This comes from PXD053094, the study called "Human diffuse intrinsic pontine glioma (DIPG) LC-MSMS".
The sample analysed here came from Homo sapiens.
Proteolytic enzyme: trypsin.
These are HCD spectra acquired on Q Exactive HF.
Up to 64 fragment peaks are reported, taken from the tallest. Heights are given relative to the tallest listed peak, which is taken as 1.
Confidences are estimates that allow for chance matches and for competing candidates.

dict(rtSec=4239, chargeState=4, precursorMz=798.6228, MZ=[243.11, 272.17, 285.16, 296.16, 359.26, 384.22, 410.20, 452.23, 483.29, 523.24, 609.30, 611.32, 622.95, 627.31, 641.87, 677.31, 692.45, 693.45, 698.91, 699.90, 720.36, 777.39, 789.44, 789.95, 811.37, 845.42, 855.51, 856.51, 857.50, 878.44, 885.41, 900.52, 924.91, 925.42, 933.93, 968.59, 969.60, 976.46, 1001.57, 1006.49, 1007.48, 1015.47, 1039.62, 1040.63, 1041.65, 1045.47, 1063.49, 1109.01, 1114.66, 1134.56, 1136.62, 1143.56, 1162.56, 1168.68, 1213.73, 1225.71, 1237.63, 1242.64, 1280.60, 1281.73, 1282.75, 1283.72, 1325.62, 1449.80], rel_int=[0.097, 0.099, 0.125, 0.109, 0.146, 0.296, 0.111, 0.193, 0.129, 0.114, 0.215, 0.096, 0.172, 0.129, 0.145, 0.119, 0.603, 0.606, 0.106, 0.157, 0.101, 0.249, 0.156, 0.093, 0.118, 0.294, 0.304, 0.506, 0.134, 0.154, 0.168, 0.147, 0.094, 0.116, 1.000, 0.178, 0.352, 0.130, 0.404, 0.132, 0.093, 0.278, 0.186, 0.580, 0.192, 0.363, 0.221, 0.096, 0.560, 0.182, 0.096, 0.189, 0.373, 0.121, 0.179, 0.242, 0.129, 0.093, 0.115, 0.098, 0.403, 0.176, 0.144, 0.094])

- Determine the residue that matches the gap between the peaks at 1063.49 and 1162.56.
  Difference 99.07, in line with valine (V) (residue mass 99.07).

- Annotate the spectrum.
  {"452.23": "y3", "523.24": "b9-H2O 2+", "611.32": "b5", "622.95": "y15 3+", "677.31": "y16 3+", "777.39": "y6", "811.37": "y13-NH3 2+", "845.42": "b7", "878.44": "y7", "885.41": "y14 2+", "924.91": "y15-H2O 2+", "925.42": "y15-NH3 2+", "933.93": "y15 2+", "976.46": "b8", "1006.49": "y8", "1015.47": "y16 2+", "1045.47": "b9-H2O", "1063.49": "b9", "1134.56": "a10", "1143.56": "y9", "1162.56": "b10", "1280.60": "y10", "1325.62": "b11"}

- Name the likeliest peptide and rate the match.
  - LRPEDSFMSVYPMQTEHHQTPLDYNR [almost certain, 99%]

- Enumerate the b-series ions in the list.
  b5, b7, b8, b9, b10 and b11.